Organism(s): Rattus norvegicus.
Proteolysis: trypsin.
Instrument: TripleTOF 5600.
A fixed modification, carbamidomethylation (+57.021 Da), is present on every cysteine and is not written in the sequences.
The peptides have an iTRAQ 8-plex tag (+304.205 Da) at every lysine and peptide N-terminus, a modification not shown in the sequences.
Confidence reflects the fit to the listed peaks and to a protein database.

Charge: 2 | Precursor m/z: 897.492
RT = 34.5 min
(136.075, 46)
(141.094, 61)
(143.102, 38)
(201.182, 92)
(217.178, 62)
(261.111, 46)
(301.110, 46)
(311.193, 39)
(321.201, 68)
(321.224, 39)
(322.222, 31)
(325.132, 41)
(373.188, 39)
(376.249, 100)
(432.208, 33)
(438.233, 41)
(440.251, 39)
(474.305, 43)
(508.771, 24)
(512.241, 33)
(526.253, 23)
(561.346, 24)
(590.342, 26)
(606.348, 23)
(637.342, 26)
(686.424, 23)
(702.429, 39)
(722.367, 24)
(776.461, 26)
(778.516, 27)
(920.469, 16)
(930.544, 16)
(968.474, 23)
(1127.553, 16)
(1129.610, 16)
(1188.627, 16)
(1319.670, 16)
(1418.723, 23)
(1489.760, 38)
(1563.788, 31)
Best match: AVMAVGSLTINEER
Confidence: strong, 90%
PTMs: only the fixed ones; Molecular formula: C69[13C]7H132N21[15N]O25S; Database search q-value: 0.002; From protein: Glutamate receptor ionotropic, NMDA 2A (Grin2a, Q00959); Position in protein: 505-518; Species: Rattus norvegicus; Precursor neutral mass: 1792.969 Da; Order not shown by the fragments: A4-V5, G6-R14
Annotated peaks: 376.249 (b1); 606.348 (b3); 776.461 (b5); 1188.627 (y11); 1319.670 (y12); 1418.723 (y13)